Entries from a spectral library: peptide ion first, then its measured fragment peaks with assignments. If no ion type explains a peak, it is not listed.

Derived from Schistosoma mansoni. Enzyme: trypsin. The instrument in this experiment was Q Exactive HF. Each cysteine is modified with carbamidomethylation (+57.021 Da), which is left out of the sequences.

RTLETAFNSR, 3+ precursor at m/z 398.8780
(84.044 0.22) [Imm-E-H2O]
(86.097 0.31) [Imm-L/I]
(102.055 0.11) [Imm-E]
(120.081 1.00) [Imm-F]
(158.092 0.06) [y1-NH3]
(175.118 0.16) [y1]
(245.125 0.05) [y2-NH3]
(258.155 0.05) [b2]
(262.151 0.09) [y2]
(343.244 0.15) [a3]
(359.166 0.13) [y3-NH3]
(371.239 0.29) [b3]
(376.193 0.44) [y3]
(472.287 0.14) [a4]
(500.282 0.51) [b4]
(506.236 0.07) [y4-NH3]
(523.261 0.90) [y4]
(573.337 0.07) [a5]
(583.319 0.53) [b5-H2O]
(594.297 0.19) [y5]
(601.325 0.24) [b5]
(644.371 0.23) [a6]
(672.367 0.13) [b6]
(695.347 0.09) [y6]
Probability: 0.99

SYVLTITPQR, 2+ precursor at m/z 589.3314
(86.097 0.36) [Imm-L/I]
(101.071 0.01) [Imm-Q]
(136.075 0.09) [Imm-Y]
(175.119 0.08) [y1]
(185.164 0.05) [internal VL-CO]
(187.144 0.02) [internal LT-CO]
(197.128 0.02) [internal LT-H2O]
(213.159 0.02) [internal VL]
(215.138 0.05) [internal LT]
(223.107 0.63) [a2]
(226.118 0.03) [internal PQ]
(251.102 0.59) [b2]
(332.161 0.01) [b3-H2O]
(350.170 0.20) [b3]
(383.202 0.15) [y3-NH3]
(400.229 0.18) [y3]
(484.250 0.04) [y4-NH3]
(501.276 0.32) [y4]
(546.290 0.02) [b5-H2O]
(614.360 0.38) [y5]
(697.399 0.02) [y6-H2O]
(715.407 1.00) [y6]
(810.482 0.11) [y7-H2O]
(828.492 0.95) [y7]
(909.545 0.02) [y8-H2O]
(927.562 0.39) [y8]
Probability: 0.99